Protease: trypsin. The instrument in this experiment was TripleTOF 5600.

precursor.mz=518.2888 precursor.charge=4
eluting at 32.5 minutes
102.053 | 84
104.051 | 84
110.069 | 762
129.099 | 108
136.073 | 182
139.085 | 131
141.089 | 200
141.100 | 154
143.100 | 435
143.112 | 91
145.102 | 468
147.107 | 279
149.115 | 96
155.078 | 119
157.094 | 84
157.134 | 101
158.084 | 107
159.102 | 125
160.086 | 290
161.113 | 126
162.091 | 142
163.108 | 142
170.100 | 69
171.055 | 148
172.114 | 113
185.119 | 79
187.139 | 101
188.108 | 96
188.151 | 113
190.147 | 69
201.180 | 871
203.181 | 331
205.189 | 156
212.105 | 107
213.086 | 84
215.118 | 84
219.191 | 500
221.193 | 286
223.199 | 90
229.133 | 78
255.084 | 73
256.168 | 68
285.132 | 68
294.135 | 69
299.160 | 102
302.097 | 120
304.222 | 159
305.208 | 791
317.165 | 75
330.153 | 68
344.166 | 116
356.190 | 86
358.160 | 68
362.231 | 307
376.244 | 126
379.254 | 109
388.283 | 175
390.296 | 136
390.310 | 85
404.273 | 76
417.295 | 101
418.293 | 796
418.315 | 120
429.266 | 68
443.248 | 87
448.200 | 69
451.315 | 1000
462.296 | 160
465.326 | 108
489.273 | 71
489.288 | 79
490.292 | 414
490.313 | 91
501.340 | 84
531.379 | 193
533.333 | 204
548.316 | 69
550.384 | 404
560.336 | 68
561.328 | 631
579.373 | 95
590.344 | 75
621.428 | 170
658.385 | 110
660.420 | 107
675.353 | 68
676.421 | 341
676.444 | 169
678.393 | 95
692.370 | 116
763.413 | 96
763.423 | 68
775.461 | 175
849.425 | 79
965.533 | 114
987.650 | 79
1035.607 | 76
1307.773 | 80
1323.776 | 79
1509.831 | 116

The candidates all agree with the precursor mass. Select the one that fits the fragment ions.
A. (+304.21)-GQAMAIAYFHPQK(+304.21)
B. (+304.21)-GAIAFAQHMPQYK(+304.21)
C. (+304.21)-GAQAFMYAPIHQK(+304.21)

Option A, (+304.21)-GQAMAIAYFHPQK(+304.21).

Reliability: almost certain
Peak labels: 104.051: imm. M; 110.069: imm. H; 136.073: imm. Y; 362.231: b1+; 451.315: y1+; 462.296: a2+; 490.292: b2+; 533.333: a3+; 561.328: b3+; 579.373: y2+; 675.353: b4-NH3+; 676.421: y3+; 692.370: b4+; 763.413: b5+; 1509.831: y10+